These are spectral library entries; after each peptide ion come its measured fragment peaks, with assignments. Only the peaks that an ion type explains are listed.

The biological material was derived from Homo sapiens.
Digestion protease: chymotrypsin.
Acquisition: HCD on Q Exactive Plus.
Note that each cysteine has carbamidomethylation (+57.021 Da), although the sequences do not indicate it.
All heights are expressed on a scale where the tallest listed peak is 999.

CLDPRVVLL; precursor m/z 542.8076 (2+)
132.102	195	y1
133.043	150	a1
245.185	153	y2
246.127	752	a2
274.121	142	b2
371.189	108	b6²⁺
389.147	159	b3
420.722	90	b7²⁺
452.297	264	internal-PRVV
565.380	196	internal-PRVVL
696.475	999	y6
741.370	154	b6
811.502	96	y7
822.426	187	b7-H2O
840.438	315	b7
935.504	162	b8-H2O
953.522	86	b8
Probability correct: 90%

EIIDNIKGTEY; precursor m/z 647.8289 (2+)
102.055	144	a1
136.075	237	immonium Y
182.081	342	y1
186.123	168	internal-KG
201.123	71	internal-ID-CO
215.139	999	a2
225.123	102	b2-H2O
229.118	109	internal-ID
230.077	98	internal-DN
243.133	371	b2
293.112	176	y2-H2O
338.207	72	b3-H2O
343.160	252	internal-IDN
456.243	84	internal-IIDN
461.218	160	y8-H2O²⁺
597.286	276	y5
710.370	81	y6
824.406	117	y7
921.428	259	y8-H2O
939.439	293	y8
1052.523	237	y9
Probability correct: 99%